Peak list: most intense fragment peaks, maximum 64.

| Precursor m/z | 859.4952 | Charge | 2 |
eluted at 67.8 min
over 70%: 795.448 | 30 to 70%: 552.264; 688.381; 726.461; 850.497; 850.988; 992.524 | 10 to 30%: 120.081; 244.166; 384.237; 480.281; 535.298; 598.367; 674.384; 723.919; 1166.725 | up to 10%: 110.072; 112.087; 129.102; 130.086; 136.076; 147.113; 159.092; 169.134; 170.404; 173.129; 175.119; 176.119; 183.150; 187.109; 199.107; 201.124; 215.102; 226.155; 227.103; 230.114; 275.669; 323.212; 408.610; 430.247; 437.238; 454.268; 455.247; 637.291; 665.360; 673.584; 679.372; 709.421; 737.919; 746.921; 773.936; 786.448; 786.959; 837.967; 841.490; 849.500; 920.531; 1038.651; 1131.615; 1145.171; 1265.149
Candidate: LSLTDIVIDINRVPK with a sodium ion in place of a proton (+21.982 Da); the site is not settled (fairly confident, 90%)
Labelled peaks:
112.087	Imm-R-17
129.102	y1-18
130.086	y1-17
147.113	y1
173.129	a2
201.124	b2
226.155	y2-18
244.166	y2
384.237	int(INR)
552.264	b5
679.372	b12-18^2
688.381	b12^2
726.461	y6
737.919	b13^2
786.448	b14^2
841.490	y7
850.497	precursor-18^2
850.988	precursor-17^2
992.524	b9
1166.725	y10

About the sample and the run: Organism(s): Arabidopsis thaliana. Experimental condition: material: seedlings, 3 days old; strain: Col-0; genotype: pACTIN2::FLAG-eL18y transgenic; extract: anti-FLAG immunoprecipitate; method: in-gel digest, nanoLC-MS/MS Q Exactive. Protease: trypsin. Method used for fragmentation: HCD.